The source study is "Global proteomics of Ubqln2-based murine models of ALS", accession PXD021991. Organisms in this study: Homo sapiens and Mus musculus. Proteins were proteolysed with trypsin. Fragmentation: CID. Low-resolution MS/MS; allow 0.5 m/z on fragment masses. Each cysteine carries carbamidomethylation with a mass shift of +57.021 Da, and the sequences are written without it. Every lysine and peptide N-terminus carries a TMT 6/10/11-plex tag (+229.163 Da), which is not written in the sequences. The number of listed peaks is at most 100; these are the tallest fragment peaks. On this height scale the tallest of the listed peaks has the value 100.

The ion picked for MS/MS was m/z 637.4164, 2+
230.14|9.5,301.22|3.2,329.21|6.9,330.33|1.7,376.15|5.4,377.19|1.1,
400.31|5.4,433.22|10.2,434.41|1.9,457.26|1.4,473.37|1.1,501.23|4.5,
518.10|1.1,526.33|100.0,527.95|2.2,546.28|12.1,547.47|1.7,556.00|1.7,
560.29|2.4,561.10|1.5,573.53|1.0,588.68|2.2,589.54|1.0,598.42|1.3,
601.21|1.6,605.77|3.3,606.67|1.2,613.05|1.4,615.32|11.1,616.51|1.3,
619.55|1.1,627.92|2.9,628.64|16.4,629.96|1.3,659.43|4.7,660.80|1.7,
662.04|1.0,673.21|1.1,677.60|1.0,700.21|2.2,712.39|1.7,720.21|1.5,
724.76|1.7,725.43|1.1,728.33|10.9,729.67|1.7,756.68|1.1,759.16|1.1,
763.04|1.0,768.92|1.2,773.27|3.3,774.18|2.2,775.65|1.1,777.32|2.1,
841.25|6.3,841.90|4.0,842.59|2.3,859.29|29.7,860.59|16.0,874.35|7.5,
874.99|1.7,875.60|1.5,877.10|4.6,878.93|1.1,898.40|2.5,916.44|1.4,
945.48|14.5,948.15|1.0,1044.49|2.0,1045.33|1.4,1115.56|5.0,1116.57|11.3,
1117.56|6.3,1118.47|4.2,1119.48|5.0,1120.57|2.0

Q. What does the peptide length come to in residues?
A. A total of 8 residues.

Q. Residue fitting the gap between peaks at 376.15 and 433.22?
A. A gap of 57.07 fits glycine (G), residue mass 57.02.

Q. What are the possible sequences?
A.
  VATNILGK, 0.99

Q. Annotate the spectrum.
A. 301.22 (a1), 329.21 (b1), 376.15 (y1), 377.19 (y1+i), 400.31 (b2), 433.22 (y2), 434.41 (y2+i), 501.23 (b3), 546.28 (y3), 547.47 (y3+i), 615.32 (b4), 616.51 (b4+i), 628.64 (precursor-H2O(2+)), 659.43 (y4), 728.33 (b5), 874.35 (y6), 898.40 (b7), 945.48 (y7)

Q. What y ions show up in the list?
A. y1, y2, y3, y4, y6 and y7.

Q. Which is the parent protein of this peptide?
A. Neurofascin (NFASC, O94856, Homo sapiens), residues 502 to 509 (shared; other genes: 1).

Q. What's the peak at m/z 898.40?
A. The annotation at m/z 898.40 is b7, which stands for the first 7 residues (VATNILG), charge 1+.